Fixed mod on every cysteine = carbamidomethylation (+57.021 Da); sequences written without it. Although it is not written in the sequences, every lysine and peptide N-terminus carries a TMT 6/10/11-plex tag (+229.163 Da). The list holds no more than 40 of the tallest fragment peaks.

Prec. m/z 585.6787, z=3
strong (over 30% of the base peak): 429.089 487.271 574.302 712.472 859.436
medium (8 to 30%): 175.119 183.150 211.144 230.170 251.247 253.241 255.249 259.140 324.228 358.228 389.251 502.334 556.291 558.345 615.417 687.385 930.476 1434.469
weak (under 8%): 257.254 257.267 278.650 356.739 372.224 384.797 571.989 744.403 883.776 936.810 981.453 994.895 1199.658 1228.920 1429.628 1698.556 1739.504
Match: QESLGDALPLIITR (0.99)
Modified residues: only the fixed ones | Chemical formula: C75[13C]4H136N19[15N]O24 | Precursor error: +0.1 ppm | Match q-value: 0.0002
Annotated peaks: y1+ +R (175.119), y3+ +IT (389.251), y4+ +I (502.334), y5+ +L (615.417), y6+ +P (712.472), y6++ (356.739), b1+ +Q (358.228), b2+ +E (487.271), b3+ +S (574.302), b4+ +L (687.385), b5+ +G (744.403), b6+ +D (859.436), b7+ +A (930.476), y2-NH3+ (259.140), y3-NH3+ (372.224), b3-H2O+ (556.291), int LP-CO (183.150), int LP (211.144), int LPL (324.228), cleaved tag (230.170)

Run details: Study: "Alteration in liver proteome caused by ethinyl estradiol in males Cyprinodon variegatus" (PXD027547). Sample origin: Cyprinodon variegatus. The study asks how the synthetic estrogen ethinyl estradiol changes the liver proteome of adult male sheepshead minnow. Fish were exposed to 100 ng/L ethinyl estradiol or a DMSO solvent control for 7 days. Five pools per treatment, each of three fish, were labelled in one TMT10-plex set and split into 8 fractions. Cleaved with trypsin. The instrument was LTQ Orbitrap Elite.